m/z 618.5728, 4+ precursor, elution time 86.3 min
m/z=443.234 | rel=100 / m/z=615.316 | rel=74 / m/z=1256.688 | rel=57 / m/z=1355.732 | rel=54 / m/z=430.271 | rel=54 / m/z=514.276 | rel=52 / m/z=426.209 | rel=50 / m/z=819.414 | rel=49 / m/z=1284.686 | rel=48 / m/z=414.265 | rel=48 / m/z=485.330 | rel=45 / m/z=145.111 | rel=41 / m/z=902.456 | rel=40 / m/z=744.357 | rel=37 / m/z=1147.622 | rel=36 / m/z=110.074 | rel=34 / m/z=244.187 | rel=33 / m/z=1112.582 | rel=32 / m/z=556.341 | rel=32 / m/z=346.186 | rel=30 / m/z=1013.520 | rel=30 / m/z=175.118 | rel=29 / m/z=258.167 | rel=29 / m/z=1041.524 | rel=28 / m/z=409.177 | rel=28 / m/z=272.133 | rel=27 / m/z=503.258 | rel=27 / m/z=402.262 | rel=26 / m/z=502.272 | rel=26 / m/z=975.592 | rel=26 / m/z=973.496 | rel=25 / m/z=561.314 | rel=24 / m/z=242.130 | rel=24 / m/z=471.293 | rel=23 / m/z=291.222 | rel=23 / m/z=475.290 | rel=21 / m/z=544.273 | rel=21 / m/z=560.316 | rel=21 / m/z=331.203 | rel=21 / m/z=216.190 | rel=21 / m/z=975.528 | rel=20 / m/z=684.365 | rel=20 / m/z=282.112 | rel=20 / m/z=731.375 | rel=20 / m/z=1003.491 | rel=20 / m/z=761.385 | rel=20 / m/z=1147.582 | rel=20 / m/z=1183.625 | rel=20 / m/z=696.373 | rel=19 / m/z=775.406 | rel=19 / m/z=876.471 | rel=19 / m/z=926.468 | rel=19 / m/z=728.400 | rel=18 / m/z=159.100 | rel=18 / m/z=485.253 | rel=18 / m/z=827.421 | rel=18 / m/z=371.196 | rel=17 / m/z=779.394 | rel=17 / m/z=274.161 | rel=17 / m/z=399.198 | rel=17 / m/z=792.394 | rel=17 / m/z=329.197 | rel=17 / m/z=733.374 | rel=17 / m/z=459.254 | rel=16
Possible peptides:
1. (itraq4)-VSVMSTLREHALTGTETAPGNR | 0.99
Modified residues: an iTRAQ 4-plex tag on the N-terminus | Molecular formula: C100[13C]3H175N32[15N]O35S | Calculated mass: 2470.2720 Da | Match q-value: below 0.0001 | Neutral mass: 2470.262 Da | Residues whose order the peaks leave open: V1-V3, S5-E9, T13-T15, G20-N21
Peak assignments:
| m/z | ion |
|---|---|
| 175.12 | y(1) |
| 272.13 | y(2)-NH3 |
| 346.19 | y(3) |
| 426.21 | y(4)-NH3 |
| 430.27 | b(3) |
| 443.23 | y(4) |
| 514.28 | y(5) |
| 561.31 | b(4) |
| 615.32 | y(6) |
| 731.38 | b(6)-H2O |
| 744.36 | y(7) |
| 1003.49 | y(10) |
| 1147.62 | b(9) |
| 1256.69 | a(10) |
| 1284.69 | b(10) |
| 1355.73 | b(11) |

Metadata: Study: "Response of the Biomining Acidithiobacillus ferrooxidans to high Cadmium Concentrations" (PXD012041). Sample organism: Acidithiobacillus ferrooxidans ATCC 53993. The sample: strain: ATCC 53993; material: cells; itraq mix: control (114), adapted to 100 mM CdSO4 (115), 60 min shock in 75 mM CdSO4 (116). Enzyme used for proteolysis: trypsin. MS instrument: TripleTOF 5600.